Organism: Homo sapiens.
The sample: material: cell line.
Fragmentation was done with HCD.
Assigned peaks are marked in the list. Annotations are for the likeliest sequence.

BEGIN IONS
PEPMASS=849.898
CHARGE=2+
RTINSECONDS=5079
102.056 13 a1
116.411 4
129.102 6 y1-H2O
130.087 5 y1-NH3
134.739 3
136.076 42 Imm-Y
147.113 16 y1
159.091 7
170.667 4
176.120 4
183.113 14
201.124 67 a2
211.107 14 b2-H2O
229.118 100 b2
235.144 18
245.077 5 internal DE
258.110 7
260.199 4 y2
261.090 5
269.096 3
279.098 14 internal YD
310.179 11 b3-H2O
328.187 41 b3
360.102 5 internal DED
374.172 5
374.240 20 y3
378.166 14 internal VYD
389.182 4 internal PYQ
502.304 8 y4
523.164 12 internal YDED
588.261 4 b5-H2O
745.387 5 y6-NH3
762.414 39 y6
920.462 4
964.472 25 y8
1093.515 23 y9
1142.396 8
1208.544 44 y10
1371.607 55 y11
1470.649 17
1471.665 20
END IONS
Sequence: EVVYDEDSPYQNIK
Posterior probability: 99%
PTMs: none
Cleavages seen: 10 of 13
Species: Homo sapiens
Observed mass: 1697.781 Da
Order not fixed by the main ion series: E1-V2, D7-S8, P9-Y10